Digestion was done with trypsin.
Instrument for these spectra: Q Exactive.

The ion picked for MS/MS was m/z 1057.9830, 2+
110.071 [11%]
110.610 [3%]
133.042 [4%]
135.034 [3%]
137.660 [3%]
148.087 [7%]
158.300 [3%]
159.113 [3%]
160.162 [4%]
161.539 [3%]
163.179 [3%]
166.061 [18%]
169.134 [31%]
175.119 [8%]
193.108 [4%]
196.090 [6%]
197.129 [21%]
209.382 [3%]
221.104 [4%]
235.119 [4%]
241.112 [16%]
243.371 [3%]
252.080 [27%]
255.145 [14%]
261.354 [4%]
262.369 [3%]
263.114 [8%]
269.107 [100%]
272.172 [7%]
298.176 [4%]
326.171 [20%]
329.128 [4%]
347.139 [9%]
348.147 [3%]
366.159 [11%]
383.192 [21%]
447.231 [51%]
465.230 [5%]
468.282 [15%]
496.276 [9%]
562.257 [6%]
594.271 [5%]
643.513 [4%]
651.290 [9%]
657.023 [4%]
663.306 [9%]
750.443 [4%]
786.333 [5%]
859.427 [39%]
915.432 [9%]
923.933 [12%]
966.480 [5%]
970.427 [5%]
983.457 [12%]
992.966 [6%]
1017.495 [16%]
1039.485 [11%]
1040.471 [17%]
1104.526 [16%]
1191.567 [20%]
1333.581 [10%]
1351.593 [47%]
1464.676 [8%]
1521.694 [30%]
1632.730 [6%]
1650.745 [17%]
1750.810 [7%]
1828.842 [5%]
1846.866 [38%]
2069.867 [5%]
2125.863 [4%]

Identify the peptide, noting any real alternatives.
MHPVEGIC[Carbamidomethyl]SSGTPVTDSQGR
How sure: near certain, 99%

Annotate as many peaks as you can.
mz,ion
175.12,y1
447.23,y4
562.26,y5
663.31,y6
859.43,y8
1017.50,y10
1104.53,y11
1191.57,y12
1351.59,y13
1464.68,y14
1521.69,y15
1650.75,y16
1846.87,y18
923.93,y18++
269.11,b2
366.16,b3
465.23,b4
594.27,b5
651.29,b6
1333.58,y13-H2O
1632.73,y16-H2O
1828.84,y18-H2O
983.46,y19-H2O++
348.15,b3-H2O
241.11,a2
169.13,int. PV-CO
197.13,int. PV
235.12,int. HP
298.18,int. TPV
326.17,int. PVE
383.19,int. PVEG
496.28,int. PVEGI
110.07,immonium H
133.04,immonium C(cam)

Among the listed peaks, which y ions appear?
y1, y4, y5, y6, y8, y10, y11, y12, y13, y14, y15, y16 and y18.

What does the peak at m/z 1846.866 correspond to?
m/z 1846.866 is y18: the last 18 residues (PVEGICSSGTPVTDSQGR), charge 1+.